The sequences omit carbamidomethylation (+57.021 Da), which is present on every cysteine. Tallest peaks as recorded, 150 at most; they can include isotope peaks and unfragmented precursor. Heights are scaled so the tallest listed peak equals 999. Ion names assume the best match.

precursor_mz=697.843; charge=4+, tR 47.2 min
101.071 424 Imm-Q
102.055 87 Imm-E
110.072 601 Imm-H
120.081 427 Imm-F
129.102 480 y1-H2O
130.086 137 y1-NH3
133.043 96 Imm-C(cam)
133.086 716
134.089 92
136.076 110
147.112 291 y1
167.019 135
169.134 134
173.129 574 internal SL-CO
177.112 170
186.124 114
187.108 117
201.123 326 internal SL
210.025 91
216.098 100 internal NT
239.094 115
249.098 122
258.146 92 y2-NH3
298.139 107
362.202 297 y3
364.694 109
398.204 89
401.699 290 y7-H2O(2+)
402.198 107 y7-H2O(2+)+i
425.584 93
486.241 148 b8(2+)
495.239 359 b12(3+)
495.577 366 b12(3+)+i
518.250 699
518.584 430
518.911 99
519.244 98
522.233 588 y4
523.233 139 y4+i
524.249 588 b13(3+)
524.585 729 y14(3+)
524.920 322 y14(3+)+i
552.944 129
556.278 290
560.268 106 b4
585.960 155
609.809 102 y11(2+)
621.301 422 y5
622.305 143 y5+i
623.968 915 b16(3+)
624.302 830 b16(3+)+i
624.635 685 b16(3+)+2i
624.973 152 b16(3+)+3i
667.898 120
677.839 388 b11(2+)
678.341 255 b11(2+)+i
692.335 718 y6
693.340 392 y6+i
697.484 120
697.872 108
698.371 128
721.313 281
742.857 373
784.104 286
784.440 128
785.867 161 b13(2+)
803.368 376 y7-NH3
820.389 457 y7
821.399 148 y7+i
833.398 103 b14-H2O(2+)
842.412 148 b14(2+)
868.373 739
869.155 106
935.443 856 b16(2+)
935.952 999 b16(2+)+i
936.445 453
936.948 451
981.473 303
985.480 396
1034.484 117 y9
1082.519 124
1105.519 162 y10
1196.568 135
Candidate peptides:
  DRCKPVNTFVHESLADVQAVCSQK - almost certain
Chemical formula: C117H190N36O39S2; Calculated monoisotopic mass: 2787.3432 Da; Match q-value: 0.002; Observed mass: 2787.343 Da; Residues whose order the peaks leave open: D1-K4, P5-T8, F9-V10, S22-Q23

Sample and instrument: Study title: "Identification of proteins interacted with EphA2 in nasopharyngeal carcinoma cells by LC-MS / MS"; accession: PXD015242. Sample: Homo sapiens. Recorded for this sample: strain: 5-8F nasopharyngeal carcinoma cell line; material: cell lysate; health: nasopharyngeal carcinoma; extract: anti-EphA2 co-immunoprecipitate, SDS-PAGE in-gel tryptic digest. Digestion protease: trypsin. Acquisition details: instrument Q Exactive, fragmentation HCD.